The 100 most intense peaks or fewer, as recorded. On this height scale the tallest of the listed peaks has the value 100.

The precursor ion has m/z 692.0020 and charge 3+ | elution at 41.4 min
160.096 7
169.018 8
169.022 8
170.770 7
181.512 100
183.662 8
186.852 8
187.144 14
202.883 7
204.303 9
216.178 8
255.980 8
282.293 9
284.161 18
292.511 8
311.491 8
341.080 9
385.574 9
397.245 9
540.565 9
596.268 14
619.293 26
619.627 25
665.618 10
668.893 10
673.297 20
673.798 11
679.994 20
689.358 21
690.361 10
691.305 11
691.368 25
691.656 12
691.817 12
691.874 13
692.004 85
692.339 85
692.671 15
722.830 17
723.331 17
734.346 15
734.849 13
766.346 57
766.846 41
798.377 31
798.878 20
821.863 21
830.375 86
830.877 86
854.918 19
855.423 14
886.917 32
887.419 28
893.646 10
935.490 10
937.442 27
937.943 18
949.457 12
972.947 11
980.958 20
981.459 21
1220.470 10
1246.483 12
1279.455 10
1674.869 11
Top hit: LSTLQSVRPAYM(ox)DEYER
Estimated confidence: confident, 99%
Elemental formula: C89H140N24O31S
Precursor mass error: +0.2 ppm
Explained intensity: 62%
Bonds covered: 8 of 16
Organism: Chlamydomonas reinhardtii
Labelled peaks: 830.375 = y13^2+, 830.877 = y13^2+ isotope, 692.339 = precursor^3+ isotope, 692.004 = precursor^3+, 766.346 = y12^2+, 766.846 = y12^2+ isotope, 886.917 = y14^2+, 798.377 = y13-CH4SO^2+, 887.419 = y14^2+ isotope, 937.442 = y15^2+, 821.863 = y13-NH3^2+, 981.459 = y16^2+ isotope, 673.297 = y10^2+, 798.878 = y13-CH4SO^2+ isotope, 980.958 = y16^2+, 854.918 = y14-CH4SO^2+, 937.943 = y15^2+ isotope, 284.161 = b3-H2O, 722.830 = y11^2+, 723.331 = y11^2+ isotope, 692.671 = precursor^3+ 2nd isotope, 734.346 = y12-CH4SO^2+, 596.268 = y4, 855.423 = y14-CH4SO^2+ isotope, 734.849 = y12-CH4SO^2+ isotope, 673.798 = y10^2+ isotope, 397.245 = b4-H2O

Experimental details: Sample origin: Chlamydomonas reinhardtii. Sample conditions: strain: CC-4422 (dhc1b-3, mt+); genotype: dhc1b-3 temperature-sensitive dynein-2 heavy chain mutant; material: cilia; treatment: 34 °C for 10 hours, in situ DSSO cross-linking; medium: Tris-acetate-phosphate (TAP); extract: DSSO cross-linked peptides, size exclusion chromatography fraction; fraction: SEC B12. Digestion: trypsin. These spectra were measured on Orbitrap Eclipse.